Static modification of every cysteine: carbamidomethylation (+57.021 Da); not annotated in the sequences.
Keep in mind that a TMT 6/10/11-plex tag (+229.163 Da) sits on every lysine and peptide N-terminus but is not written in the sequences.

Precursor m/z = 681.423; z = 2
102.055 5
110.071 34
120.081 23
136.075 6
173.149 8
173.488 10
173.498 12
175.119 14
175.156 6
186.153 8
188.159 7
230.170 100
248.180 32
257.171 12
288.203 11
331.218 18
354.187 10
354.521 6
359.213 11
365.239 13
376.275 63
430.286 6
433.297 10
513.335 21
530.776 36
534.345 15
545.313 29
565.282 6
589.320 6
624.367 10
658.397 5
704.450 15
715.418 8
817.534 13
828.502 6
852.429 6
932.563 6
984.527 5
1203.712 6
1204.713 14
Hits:
1) TVDLGLTGK | 0.99
Elemental formula: C55[13C]8H110N12[15N]2O18
Share of listed intensity explained: 46%
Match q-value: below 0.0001
Measured neutral mass: 1360.831 Da
Peak identities:
ion	m/z
cleaved tag	230.17
y1	376.28
b3	545.31
b1	331.22
y3	534.35
y5	704.45
y6	817.53
y2	433.30
b5	715.42
b6	828.50
y7	932.56
b2	430.29
b4	658.40

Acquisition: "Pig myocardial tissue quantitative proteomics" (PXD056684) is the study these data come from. In terms of species, the sample is from Sus scrofa domesticus. Sample details: strain: Large White; material: myocardial tissue. The proteins underwent trypsin digestion. These are HCD spectra acquired on Orbitrap Fusion.